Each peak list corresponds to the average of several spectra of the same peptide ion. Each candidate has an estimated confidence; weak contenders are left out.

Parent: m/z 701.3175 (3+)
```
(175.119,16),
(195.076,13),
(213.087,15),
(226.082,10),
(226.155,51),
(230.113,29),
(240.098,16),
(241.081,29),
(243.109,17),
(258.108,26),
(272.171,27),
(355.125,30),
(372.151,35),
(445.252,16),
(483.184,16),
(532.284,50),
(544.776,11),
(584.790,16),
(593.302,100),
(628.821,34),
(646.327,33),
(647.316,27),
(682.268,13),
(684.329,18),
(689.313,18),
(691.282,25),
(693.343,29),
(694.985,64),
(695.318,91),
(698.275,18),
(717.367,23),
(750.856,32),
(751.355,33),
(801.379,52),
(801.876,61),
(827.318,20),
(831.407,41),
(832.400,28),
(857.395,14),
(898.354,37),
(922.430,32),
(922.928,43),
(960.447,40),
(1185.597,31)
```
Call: QEN[+0.9840]QTDEAPKENANSAQAR
Estimated probability: 0.99
Runners-up: -
Modifications: deamidation on N3 | Calculated mass: 2100.9308 Da | Matched intensity: 71% | Residues the ladder does not order: Q1-E2, N3-Q4, A16-A18
Identified fragments: 175.119 is y1, 226.155 is int(PK), 230.113 is a2, 240.098 is b2-H2O, 241.081 is b2-NH3, 258.108 is b2, 355.125 is b3-H2O, 445.252 is y4, 483.184 is b4-H2O, 532.284 is y5, 544.776 is y10 2+, 584.790 is y11-NH3 2+, 593.302 is y11 2+, 628.821 is y12 2+, 646.327 is y6, 693.343 is y13 2+, 695.318 is p-H2O 3+, 717.367 is y7, 750.856 is y14 2+, 751.355 is y14 2+ 13C, 801.379 is y15 2+, 801.876 is y15 2+ 13C, 831.407 is y8, 832.400 is y8 13C, 922.928 is y17 2+, 960.447 is y9, 1185.597 is y11

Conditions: The sample originates from Escherichia coli. The data were collected using HCD fragmentation.